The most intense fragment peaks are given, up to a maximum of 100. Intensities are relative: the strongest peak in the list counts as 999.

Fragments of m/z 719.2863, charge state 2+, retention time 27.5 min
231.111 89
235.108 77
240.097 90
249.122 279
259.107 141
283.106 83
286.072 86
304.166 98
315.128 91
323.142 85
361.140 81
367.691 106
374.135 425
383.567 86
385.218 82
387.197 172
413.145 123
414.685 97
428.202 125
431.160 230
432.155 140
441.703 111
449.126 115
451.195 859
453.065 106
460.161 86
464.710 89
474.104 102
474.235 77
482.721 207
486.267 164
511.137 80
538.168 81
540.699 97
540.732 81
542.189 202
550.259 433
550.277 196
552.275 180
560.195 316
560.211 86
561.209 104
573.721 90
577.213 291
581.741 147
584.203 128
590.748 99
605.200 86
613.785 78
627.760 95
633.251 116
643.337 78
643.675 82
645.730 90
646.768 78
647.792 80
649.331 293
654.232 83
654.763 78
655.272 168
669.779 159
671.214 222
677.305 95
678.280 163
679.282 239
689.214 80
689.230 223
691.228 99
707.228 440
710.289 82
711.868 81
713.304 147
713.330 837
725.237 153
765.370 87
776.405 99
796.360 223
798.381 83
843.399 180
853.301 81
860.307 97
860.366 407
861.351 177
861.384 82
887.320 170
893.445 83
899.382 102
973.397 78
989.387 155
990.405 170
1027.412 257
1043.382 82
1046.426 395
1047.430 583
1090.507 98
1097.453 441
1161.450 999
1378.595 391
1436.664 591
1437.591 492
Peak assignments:
m/z 249.122: a(2)
m/z 259.107: b(2)-H2O
m/z 304.166: y(2)
m/z 374.135: b(3)-H2O
m/z 387.197: y(3)-CH4SO
m/z 431.160: b(4)-H2O
m/z 451.195: y(3)
m/z 486.267: y(4)-CH4SO
m/z 550.259: y(4)
m/z 560.195: b(5)-H2O
m/z 649.331: y(5)-CH4SO
m/z 654.763: y(10)++
m/z 707.228: b(6)-H2O
m/z 710.289: precursor-H2O++
m/z 713.330: y(5)
m/z 725.237: b(6)
m/z 796.360: y(6)-CH4SO
m/z 860.366: y(6)
m/z 989.387: y(7)
m/z 1046.426: y(8)
m/z 1097.453: y(9)-CH4SO
m/z 1161.450: y(9)
Sequence: EFDGEM[Oxidation]YVM[Oxidation]ER
How sure: firm
Other candidates: -
PTMs: oxidation on M6 and oxidation on M9
Chemical formula: C60H88N14O23S2
Precursor mass error: -0.5 ppm
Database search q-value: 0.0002
Taxon: Caulobacter vibrioides
Measured neutral mass: 1436.558 Da
Stretches of unproven order: E10-R11

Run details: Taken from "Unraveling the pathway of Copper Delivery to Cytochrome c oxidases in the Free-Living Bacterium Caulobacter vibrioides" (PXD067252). Material from Caulobacter vibrioides NA1000 was analysed. Sample details: strain: NA1000; material: whole cells. Proteins were proteolysed with trypsin. The instrument was timsTOF Pro.